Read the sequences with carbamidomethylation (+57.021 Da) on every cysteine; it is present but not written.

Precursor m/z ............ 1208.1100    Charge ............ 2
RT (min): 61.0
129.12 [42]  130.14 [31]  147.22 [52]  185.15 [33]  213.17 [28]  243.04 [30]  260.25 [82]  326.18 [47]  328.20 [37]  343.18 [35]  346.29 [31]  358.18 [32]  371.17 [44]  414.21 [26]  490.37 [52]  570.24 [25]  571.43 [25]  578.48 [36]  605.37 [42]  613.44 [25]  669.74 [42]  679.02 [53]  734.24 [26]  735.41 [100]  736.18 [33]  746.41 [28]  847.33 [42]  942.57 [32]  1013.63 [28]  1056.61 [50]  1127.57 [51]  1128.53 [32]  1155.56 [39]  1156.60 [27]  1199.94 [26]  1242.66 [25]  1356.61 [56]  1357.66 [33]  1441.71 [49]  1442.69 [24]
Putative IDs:
1. WRVENQENVSNLVIEDTELK 99%
Formula: C104H167N29O37 | Monoisotopic mass: 2414.2078 Da | Precursor mass error: -1.0 ppm | Backbone bonds with an ion: 14 of 19 | From protein: Adenylyl cyclase-associated protein 1 (CAP1, Q01518) | Residues: 329-348 | Taxon: Homo sapiens
Fragment annotation: 129.12 (y1-H2O), 147.22 (y1), 243.04 (y2-NH3), 260.25 (y2), 326.18 (b2-NH3), 343.18 (b2), 414.21 (a3), 490.37 (y4), 571.43 (b4), 605.37 (y5), 679.02 (b11^2), 734.24 (y6), 735.41 (b12^2), 847.33 (y7), 942.57 (b7), 1056.61 (b8), 1127.57 (a9), 1155.56 (b9), 1156.60 (b9 iso1), 1242.66 (b10), 1356.61 (b11), 1357.66 (b11 iso1)

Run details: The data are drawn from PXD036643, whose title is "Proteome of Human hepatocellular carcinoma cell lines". Taxonomy: Homo sapiens. The sample: run type: fraction series; strain: HCCLM3; material: cultured cells; health: hepatocellular carcinoma; medium: DMEM with 10% fetal bovine serum; extract: whole-cell lysate tryptic peptides, high-pH reversed-phase fractionated; fraction: 3. Proteins were digested with trypsin. Acquisition: HCD on Q Exactive HF. Fragments were measured at unit resolution, so match them within 0.5 m/z.